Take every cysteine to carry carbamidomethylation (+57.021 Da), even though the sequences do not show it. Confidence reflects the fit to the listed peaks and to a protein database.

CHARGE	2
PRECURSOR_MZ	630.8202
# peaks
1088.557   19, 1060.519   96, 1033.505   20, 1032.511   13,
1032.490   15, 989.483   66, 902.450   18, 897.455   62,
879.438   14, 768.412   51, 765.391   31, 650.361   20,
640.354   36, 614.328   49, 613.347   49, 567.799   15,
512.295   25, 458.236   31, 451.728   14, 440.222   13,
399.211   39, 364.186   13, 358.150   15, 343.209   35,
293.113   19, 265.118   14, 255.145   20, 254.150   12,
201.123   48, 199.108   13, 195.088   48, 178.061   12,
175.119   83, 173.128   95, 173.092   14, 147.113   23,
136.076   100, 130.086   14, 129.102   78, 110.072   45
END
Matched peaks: 175.119 -> y1 +R | 399.211 -> y3 +SH | 512.295 -> y4 +L | 640.354 -> y5 +Q | 768.412 -> y6 +Q | 897.455 -> y7 +E | 1060.519 -> y8 +Y | 201.123 -> b2 +SL | 364.186 -> b3 +Y | 879.438 -> y7-H2O | 440.222 -> y7-H2O²⁺ | 173.128 -> a2 | 265.118 -> YE-CO internal | 293.113 -> YE internal | 110.072 -> H immonium | 136.076 -> Y immonium
Candidate peptides:
* SLYEQQLSHR (99%)
PTMs: none
Chemical formula: C54H85N17O18
Calculated monoisotopic mass: 1259.6258 Da
Precursor mass error: -0.0 ppm
Protein match: FGGY carbohydrate kinase domain-containing protein (LOC100830328, I1HXW0)
Location: 554-563
Order taken from the database: S1-L2, S8-H9

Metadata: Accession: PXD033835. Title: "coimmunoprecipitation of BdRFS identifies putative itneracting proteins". Species of origin: Brachypodium distachyon. Conditions of this sample: material: leaf; health: healthy; extract: co-immunoprecipitation eluate, in-gel trypsin digest. Digestion protease: trypsin. Instrument = Q Exactive HF. Processing: isotope clusters collapsed and converted to charge 1; other peaks left as measured.